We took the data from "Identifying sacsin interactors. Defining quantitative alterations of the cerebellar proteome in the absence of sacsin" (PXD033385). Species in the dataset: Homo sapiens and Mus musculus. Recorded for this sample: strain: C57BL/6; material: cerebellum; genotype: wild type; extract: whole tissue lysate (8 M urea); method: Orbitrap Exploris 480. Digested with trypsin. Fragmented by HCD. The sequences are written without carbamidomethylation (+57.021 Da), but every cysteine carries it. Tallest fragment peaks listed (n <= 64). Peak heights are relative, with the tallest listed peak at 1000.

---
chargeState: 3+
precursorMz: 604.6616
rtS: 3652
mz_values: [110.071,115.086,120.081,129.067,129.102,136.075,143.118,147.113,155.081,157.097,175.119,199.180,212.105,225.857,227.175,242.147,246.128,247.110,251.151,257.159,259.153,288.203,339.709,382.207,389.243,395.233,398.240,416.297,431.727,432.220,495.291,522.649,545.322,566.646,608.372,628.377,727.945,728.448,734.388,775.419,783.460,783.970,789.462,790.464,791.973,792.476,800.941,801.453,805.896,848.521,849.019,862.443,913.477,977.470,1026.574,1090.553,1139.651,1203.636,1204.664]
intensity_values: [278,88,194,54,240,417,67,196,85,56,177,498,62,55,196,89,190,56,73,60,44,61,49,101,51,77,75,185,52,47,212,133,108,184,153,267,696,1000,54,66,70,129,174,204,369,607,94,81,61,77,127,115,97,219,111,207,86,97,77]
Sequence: GGPGGGLIIIDSM(ox)PDIRK 0.99
Modified residues: oxidation on M13; Calculated mass: 1810.9611 Da; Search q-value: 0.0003; Order taken from the database: G4-I8, P14-D15, I16-R17
Interpreted peaks:
m/z 129.102: y1-18
m/z 147.113: y1
m/z 212.105: b3
m/z 257.159: y4-18^2+
m/z 416.297: y3
m/z 431.727: y7^2+
m/z 566.646: y16^3+
m/z 628.377: y5
m/z 775.419: y6
m/z 800.941: y15^2+
m/z 862.443: y7
m/z 913.477: y8-64
m/z 977.470: y8
m/z 1090.553: y9
m/z 1203.636: y10